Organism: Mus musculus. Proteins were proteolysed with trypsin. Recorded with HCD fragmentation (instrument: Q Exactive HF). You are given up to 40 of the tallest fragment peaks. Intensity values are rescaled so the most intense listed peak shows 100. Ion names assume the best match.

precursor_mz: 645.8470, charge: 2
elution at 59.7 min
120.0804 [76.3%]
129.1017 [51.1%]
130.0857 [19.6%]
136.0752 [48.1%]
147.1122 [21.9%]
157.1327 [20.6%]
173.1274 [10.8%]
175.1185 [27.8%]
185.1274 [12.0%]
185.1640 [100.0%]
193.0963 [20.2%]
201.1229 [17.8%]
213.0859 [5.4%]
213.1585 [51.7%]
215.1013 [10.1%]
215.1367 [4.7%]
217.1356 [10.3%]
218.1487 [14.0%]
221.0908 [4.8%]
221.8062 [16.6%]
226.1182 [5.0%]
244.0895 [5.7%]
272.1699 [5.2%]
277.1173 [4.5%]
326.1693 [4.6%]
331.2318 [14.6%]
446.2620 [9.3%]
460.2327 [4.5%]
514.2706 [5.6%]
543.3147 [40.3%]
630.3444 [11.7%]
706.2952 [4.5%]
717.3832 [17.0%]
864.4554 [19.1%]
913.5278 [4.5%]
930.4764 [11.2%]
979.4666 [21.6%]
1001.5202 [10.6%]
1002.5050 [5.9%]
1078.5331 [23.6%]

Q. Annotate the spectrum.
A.
120.0804 immonium F
129.1017 y1-18
130.0857 y1-17
147.1122 y1
157.1327 int. IA-28
185.1274 int. IA
185.1640 a2
201.1229 y2-17
213.0859 int. PN(deam)
213.1585 b2
215.1013 int. VD
218.1487 y2
326.1693 int. PN(deam)I
331.2318 y3
446.2620 y4
543.3147 y5
630.3444 y6
717.3832 y7
864.4554 y8
979.4666 y9
1078.5331 y10

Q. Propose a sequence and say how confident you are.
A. VIVDFSSPN(deam)IAK
Chance of being right: 98%

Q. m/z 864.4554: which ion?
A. Peak m/z 864.4554 -> y8: the last 8 residues (FSSPNIAK), charge 1+.

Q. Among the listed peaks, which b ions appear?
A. b2.